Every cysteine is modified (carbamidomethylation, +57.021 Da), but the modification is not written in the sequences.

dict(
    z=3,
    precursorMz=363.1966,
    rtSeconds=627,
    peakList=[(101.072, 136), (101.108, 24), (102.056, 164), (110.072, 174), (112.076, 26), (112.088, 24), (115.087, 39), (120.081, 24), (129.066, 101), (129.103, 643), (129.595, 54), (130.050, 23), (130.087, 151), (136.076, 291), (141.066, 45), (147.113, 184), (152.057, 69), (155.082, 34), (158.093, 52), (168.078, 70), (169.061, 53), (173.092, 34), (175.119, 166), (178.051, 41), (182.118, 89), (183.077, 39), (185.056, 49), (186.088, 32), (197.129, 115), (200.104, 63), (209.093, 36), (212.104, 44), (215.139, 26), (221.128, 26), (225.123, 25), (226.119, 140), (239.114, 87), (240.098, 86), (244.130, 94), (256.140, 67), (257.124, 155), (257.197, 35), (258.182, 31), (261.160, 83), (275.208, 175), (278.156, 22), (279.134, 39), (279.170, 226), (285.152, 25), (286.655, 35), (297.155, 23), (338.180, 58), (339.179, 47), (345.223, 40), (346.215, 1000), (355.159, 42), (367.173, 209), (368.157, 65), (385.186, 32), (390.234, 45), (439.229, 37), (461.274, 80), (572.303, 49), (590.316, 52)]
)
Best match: QGAQIEADKK (99%)
Modified residues: none; Mass error: +0.9 ppm; Bonds covered: 8 of 9; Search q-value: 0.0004; Order not fixed by the main ion series: Q1-G2
Interpreted peaks: 147.113 y1 | 275.208 y2 | 390.234 y3 | 461.274 y4 | 590.316 y5 | 186.088 b2 | 257.124 b3 | 385.186 b4 | 129.103 y1-H2O | 130.087 y1-NH3 | 257.197 y2-H2O | 258.182 y2-NH3 | 129.595 y2-NH3++ | 572.303 y5-H2O | 286.655 y5-H2O++ | 168.078 b2-H2O | 169.061 b2-NH3 | 239.114 b3-H2O | 240.098 b3-NH3 | 367.173 b4-H2O | 368.157 b4-NH3 | 101.072 a1 | 158.093 a2 | 101.108 immonium K | 102.056 immonium E

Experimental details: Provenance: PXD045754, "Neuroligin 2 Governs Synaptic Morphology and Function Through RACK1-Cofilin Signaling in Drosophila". Taxon: Drosophila melanogaster. Conditions of this sample: extract: affinity pull-down. The protease used was trypsin. MS instrument: Q Exactive | fragmentation: HCD.